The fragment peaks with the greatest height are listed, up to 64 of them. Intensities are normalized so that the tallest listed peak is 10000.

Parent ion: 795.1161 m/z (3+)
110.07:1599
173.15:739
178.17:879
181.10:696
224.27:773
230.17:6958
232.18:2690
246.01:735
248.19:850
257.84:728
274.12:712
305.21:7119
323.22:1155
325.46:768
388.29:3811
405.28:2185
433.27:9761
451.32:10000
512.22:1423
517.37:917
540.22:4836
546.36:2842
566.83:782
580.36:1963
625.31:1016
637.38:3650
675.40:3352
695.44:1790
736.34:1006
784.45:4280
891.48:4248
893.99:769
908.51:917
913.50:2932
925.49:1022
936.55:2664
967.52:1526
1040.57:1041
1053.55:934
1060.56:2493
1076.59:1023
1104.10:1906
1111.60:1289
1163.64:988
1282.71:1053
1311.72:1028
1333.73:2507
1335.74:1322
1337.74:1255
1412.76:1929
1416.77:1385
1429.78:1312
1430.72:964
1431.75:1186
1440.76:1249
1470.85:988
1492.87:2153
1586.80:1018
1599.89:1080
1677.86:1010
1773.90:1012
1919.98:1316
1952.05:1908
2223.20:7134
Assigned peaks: {"451.32": "y1", "433.27": "b1", "305.21": "cleaved tag", "784.45": "y4", "891.48": "b5", "637.38": "y3", "675.40": "b3", "913.50": "y5", "546.36": "b2", "1060.56": "y6", "405.28": "a1", "1492.87": "y7", "580.36": "y2", "967.52": "y11-17^2", "1599.89": "b8", "1470.85": "b7"}
Top hit: (tmtpro)-QLETDK(tmtpro)FEFGEK(tmtpro)
Confidence in the match: 99%
Modifications: a TMTpro tag on the N-terminus, a TMTpro tag on K6 and a TMTpro tag on K12; Chemical formula: C90[13C]21H174N18[15N]6O32; Explained intensity: 44%; Bonds covered: 10 of 11; Source protein: Troponin T, fast skeletal muscle (Tnnt3, Q9QZ47); Position in protein: 223-234; Species: Mus musculus; Measured neutral mass: 2382.326 Da; Residues whose order the peaks leave open: T4-D5

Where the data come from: The sample was sourced from Mus musculus. Recorded for this sample: strain: C57BL/6J; genotype: wild type; mixed in run: ages 6, 15, 24 and 30 months. Enzyme: trypsin. Acquisition instrument: Orbitrap Fusion Lumos.